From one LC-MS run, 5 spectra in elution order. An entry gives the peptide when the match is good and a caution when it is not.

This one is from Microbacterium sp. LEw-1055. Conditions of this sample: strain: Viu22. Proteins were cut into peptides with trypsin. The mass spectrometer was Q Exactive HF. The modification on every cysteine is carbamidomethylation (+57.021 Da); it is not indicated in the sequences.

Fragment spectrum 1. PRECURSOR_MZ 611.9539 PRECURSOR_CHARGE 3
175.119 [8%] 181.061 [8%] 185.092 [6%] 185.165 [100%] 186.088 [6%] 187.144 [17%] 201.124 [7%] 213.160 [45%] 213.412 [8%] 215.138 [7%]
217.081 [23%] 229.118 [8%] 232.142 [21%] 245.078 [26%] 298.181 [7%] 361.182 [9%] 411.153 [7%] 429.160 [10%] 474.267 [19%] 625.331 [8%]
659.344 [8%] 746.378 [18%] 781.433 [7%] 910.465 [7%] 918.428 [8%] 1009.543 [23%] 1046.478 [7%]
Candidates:
1. DETTIVEGAGDSGQIEGR - 0.99
Marked peaks: [(175.119, "y1"), (186.088, "internal GAG"), (217.081, "a2"), (232.142, "y2"), (245.078, "b2"), (361.182, "y3"), (429.160, "b4-H2O"), (474.267, "y4"), (659.344, "y6"), (746.378, "y7"), (918.428, "y9"), (1046.478, "y11")]

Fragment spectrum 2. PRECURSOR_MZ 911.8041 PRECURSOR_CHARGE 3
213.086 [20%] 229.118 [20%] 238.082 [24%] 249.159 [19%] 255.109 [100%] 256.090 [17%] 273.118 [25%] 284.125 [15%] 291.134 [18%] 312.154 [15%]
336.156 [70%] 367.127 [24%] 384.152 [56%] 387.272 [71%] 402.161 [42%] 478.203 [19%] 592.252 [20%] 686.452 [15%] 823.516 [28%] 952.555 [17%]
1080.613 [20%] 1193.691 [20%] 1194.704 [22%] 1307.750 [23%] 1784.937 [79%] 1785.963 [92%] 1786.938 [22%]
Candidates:
1. NGTEVTAYIPGEGHNLQEHSLVLVR - 0.90
Marked peaks: [(229.118, "internal EV"), (255.109, "b3-H2O"), (256.090, "b3-NH3"), (273.118, "b3"), (284.125, "internal PGE"), (336.156, "internal TAY"), (384.152, "b4-H2O"), (387.272, "y3"), (402.161, "b4"), (478.203, "internal PGEGH"), (686.452, "y6"), (823.516, "y7"), (952.555, "y8"), (1080.613, "y9"), (1193.691, "y10"), (1194.704, "y10 isotope"), (1307.750, "y11"), (1784.937, "y16")]

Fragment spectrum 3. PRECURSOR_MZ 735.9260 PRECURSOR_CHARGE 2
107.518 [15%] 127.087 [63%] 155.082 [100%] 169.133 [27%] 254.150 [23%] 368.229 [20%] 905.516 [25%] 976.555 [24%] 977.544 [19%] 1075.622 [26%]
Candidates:
1. GPVAAVAYQLVGGLR - 0.90
Marked peaks: [(127.087, "a2"), (155.082, "b2"), (254.150, "b3"), (905.516, "y8"), (976.555, "y9"), (1075.622, "y10")]

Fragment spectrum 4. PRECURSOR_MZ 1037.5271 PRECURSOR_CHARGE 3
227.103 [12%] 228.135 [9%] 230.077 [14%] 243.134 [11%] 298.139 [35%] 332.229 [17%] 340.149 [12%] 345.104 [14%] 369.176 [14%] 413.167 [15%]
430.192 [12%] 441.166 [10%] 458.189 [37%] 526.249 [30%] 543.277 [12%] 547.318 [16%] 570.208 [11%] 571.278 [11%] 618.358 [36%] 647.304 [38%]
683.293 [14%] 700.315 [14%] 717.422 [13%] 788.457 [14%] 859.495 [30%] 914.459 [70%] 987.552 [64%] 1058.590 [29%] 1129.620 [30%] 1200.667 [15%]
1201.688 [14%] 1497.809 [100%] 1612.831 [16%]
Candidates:
1. LDDNLEPLGPGTYLDPEAAAAGAAAVASQGKK - 0.90
Marked peaks: [(227.103, "internal EP"), (228.135, "internal NL"), (230.077, "internal DN"), (243.134, "internal LE"), (298.139, "internal PEA"), (332.229, "y3"), (345.104, "internal DDN"), (369.176, "internal PEAA"), (413.167, "internal DPEA"), (430.192, "a4"), (441.166, "b4-NH3"), (458.189, "b4"), (543.277, "a5"), (547.318, "y5"), (571.278, "b5"), (618.358, "y6"), (647.304, "internal PGTYLD"), (683.293, "b6-NH3"), (700.315, "b6"), (717.422, "y7"), (788.457, "y8"), (859.495, "y9"), (987.552, "y11"), (1058.590, "y12"), (1129.620, "y13"), (1200.667, "y14"), (1497.809, "y17"), (1612.831, "y18")]

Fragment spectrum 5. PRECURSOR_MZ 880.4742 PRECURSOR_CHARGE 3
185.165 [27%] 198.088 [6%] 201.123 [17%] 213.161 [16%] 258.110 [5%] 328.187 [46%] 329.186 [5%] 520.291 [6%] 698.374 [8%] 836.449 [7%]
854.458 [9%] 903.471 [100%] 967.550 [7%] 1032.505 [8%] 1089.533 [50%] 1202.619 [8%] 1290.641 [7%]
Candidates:
1. IVDIGEAVGIIAAQSIGEPGTQLTMR - 0.45
2. LVDIGEAVGIIAAQSIGEPGTQLTMR - 0.45
Mass alone cannot separate the I and L versions.
Marked peaks for the leading candidate: [(185.165, "a2"), (201.123, "internal SI"), (213.161, "b2"), (258.110, "internal GEA"), (328.187, "b3"), (520.291, "y4"), (698.374, "b7"), (836.449, "b9-H2O"), (854.458, "b9"), (903.471, "y8"), (967.550, "b10"), (1032.505, "y9"), (1089.533, "y10"), (1202.619, "y11")]